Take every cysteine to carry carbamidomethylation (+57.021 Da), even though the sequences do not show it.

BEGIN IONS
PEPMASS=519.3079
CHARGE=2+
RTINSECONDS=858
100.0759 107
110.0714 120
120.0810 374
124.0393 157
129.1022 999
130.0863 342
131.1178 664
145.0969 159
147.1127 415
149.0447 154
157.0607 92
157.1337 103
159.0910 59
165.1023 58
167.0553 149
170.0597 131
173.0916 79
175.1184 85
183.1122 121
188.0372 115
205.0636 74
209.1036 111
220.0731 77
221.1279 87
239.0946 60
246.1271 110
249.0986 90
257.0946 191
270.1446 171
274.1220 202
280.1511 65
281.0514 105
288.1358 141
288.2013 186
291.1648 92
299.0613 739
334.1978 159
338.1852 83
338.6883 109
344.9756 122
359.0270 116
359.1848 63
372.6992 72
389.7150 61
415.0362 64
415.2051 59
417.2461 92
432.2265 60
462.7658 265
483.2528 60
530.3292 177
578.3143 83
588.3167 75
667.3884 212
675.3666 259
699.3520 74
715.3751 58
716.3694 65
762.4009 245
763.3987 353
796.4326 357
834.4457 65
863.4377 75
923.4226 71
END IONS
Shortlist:
#1 KIEEHILR (confidence 85%)
#2 other (confidence 15%)
Mass error: -1.6 ppm; Explained intensity: 11%; Residues whose order the peaks leave open: K1-I2, E4-I6
Peak labels: {"y6": 796.43, "y5": 667.39, "y2": 288.20, "y5++": 334.20, "H immonium": 110.07, "y1": 175.12, "y6-H2O++": 389.72}

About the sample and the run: Organism: Salmo salar. enzyme=trypsin. The spectra come from Q Exactive, and fragmentation was by HCD.